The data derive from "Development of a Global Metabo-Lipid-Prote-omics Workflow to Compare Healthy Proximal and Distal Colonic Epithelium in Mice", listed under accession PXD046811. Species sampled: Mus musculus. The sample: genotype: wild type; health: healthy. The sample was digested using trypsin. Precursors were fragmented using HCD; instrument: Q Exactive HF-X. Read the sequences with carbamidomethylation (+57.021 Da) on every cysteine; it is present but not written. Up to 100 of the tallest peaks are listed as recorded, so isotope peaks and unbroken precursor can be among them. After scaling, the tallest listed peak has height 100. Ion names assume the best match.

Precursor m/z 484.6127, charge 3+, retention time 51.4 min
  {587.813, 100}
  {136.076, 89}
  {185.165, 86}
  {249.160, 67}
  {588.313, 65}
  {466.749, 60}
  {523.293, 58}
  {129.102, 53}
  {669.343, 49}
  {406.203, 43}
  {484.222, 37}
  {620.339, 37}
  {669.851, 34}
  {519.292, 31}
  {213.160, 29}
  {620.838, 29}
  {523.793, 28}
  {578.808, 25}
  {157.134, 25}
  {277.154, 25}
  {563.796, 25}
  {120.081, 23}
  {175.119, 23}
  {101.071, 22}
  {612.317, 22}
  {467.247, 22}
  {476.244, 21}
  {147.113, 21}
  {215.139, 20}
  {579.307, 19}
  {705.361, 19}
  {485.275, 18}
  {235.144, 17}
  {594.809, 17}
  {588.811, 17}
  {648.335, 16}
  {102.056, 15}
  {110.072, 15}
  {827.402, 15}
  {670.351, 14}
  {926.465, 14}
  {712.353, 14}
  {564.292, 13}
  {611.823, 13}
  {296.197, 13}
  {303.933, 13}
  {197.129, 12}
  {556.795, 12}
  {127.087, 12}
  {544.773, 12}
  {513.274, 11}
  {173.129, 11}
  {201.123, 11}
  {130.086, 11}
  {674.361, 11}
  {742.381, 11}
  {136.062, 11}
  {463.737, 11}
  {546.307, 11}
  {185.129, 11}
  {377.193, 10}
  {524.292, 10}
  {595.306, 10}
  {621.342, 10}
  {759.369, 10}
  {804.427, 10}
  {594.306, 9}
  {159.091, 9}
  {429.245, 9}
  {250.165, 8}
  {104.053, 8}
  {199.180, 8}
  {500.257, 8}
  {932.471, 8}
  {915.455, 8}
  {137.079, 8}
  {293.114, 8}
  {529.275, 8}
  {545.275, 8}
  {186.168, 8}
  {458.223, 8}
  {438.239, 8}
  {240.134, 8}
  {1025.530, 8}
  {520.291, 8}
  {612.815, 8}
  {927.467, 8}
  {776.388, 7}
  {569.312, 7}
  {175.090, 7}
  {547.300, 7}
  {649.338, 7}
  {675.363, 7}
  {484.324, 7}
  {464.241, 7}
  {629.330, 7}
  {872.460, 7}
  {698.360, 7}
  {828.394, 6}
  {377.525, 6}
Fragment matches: 147.113 is y1+ | 569.312 is y4+ | 698.360 is y5+ | 827.402 is y6+ | 926.465 is y7+ | 463.737 is y7++ | 1025.530 is y8+ | 513.274 is y8++ | 563.796 is y9++ | 620.339 is y10++ | 213.160 is b2+ | 129.102 is y1-H2O+ | 130.086 is y1-NH3+ | 611.823 is y10-NH3++ | 185.165 is a2+ | 102.056 is imm E | 110.072 is imm H | 186.168 is a2+ M+1 | 464.241 is y7++ M+1 | 564.292 is y9++ M+1 | 620.838 is y10++ M+1 | 621.342 is y10++ M+2 | 927.467 is y7+ M+1
Ranking:
1) IVITVVEEHERK (99%)
Chemical formula: C64H110N18O20 | Monoisotopic mass: 1450.8144 Da | Error: +1.3 ppm | Bonds covered: 8 of 11 | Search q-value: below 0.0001 | Source protein: Plectin (Plec, Q9QXS1) | Species: Mus musculus | Stretches of unproven order: I1-V2, H9-R11
Likely co-fragmented peptide: FREIQQELSSGR (3+, m/z 483.92): 175.119 is y1+ | 406.203 is y4+ | 519.292 is y5+ | 546.307 is b4+ | 648.335 is y6+ | 674.361 is b5+ | 776.388 is y7+